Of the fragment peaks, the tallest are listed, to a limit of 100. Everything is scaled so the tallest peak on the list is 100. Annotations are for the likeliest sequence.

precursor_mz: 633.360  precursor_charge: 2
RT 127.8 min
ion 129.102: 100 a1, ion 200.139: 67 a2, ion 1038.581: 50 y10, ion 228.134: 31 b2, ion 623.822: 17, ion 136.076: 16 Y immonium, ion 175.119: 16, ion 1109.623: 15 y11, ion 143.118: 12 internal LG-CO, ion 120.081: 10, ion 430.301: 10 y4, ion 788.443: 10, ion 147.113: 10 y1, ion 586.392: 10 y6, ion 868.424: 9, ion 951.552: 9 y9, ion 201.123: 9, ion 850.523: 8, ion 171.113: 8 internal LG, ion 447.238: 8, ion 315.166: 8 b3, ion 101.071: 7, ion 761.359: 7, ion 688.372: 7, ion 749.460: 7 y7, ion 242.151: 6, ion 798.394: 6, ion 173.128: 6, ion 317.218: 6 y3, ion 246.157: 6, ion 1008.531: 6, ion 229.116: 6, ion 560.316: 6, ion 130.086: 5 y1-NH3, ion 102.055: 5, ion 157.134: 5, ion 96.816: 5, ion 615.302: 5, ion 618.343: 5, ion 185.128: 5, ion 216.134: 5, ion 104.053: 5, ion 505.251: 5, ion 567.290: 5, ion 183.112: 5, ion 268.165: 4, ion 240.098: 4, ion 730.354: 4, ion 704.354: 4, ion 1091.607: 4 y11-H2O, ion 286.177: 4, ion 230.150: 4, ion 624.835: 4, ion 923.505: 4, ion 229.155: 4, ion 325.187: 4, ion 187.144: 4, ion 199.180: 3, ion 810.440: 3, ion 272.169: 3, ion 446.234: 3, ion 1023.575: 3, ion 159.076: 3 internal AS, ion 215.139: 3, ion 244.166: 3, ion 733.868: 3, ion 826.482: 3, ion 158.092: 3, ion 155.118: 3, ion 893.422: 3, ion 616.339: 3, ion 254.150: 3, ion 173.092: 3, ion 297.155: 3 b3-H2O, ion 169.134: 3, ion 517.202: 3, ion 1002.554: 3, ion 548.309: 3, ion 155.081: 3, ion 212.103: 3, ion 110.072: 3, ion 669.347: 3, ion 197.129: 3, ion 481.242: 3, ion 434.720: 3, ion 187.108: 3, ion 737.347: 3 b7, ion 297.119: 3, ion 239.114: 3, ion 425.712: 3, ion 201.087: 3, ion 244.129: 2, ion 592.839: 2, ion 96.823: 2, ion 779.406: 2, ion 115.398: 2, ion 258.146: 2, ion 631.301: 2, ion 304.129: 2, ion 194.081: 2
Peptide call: [Carbamidomethyl]-VASTTYGVLGIK
Confidence: 85%
Lower-ranked matches: none in contention
Modified residues: carbamidomethylation on the N-terminus
Intensity explained: 51%
Cleavages seen: 9 of 11

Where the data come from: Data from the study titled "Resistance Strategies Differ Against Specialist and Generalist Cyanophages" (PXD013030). Recorded for this sample: organism: Synechococcus; treatment: cyanophage infection. The peptides come from proteins digested with trypsin. Instrument and fragmentation method: Q Exactive, HCD.